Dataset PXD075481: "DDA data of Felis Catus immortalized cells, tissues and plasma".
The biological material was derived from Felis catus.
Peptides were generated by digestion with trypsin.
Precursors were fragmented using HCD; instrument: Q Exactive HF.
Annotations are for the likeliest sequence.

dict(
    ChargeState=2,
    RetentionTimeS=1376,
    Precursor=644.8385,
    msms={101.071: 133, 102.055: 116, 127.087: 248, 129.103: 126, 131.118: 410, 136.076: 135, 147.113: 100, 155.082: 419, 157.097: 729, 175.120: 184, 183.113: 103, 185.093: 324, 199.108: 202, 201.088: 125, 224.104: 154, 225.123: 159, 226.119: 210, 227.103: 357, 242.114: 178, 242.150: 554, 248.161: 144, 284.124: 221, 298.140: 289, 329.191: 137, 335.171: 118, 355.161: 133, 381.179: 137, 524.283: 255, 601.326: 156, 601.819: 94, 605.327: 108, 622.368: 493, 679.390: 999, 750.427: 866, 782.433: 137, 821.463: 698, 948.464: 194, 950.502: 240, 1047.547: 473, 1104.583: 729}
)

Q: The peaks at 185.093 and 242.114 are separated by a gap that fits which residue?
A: The spacing comes out at 57.021. That corresponds to glycine (G), residue mass 57.021.

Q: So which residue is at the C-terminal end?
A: Residue: arginine (R).

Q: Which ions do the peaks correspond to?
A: 175.120 y1 +R | 329.191 y3 +GP | 622.368 y6 +PPV | 679.390 y7 +G | 750.427 y8 +A | 821.463 y9 +A | 950.502 y10 +E | 1047.547 y11 +P | 524.283 y11++ | 1104.583 y12 +G | 601.326 y13++ +P | 185.093 b2 +SP | 242.114 b3 +G | 224.104 b3-H2O | 157.097 a2 | 127.087 int. PG-CO | 155.082 int. PG | 199.108 int. PE-CO | 201.088 int. EA | 226.119 int. AGP | 227.103 int. PE | 284.124 int. GPE | 298.140 int. PEA | 355.161 int. GPEA | 381.179 int. PGPE | 102.055 immonium E

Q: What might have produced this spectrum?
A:
#1 SPGPEAAGPPVGPR - 0.99

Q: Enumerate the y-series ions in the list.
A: y1, y3, y6, y7, y8, y9, y10, y11, y12 and y13.